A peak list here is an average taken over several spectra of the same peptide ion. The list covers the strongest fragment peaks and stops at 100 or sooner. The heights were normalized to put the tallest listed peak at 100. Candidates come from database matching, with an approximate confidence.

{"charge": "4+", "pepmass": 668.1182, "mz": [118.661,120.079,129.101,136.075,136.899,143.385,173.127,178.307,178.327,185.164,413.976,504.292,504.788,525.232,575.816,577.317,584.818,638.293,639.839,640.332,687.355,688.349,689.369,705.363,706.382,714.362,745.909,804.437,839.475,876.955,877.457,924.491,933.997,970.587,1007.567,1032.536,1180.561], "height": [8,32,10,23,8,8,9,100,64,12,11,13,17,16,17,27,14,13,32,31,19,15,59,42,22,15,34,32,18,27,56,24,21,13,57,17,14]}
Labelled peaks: {"577.317": "y5", "705.363": "y6 +Q", "804.437": "y7 +V", "1032.536": "y9 +DL", "575.816": "b10^2+", "639.839": "b11^2+ +Q", "689.369": "b12^2+ +V", "745.909": "b13^2+ +L", "876.955": "b15^2+ +FD", "129.101": "y1-H2O", "687.355": "y6-H2O", "688.349": "y6-NH3", "924.491": "b16-H2O^2+", "120.079": "Imm-F", "640.332": "b11^2+ 13C"}
Putative peptide: KATDKDHLLQQVLFDLVQTDTIK (prob. 90%)
Modifications: none
Calculated mass: 2668.4436 Da
Matched intensity: 44%
Cleavages seen: 9 of 22
From protein: N-acetylmuramoyl-L-alanine amidase AmiA (amiA, P36548)
Location: 177-199
Organism: Escherichia coli
Stretches of unproven order: K1-Q10, T19-K23

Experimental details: The sample was obtained from Escherichia coli. Fragmentation mode: HCD.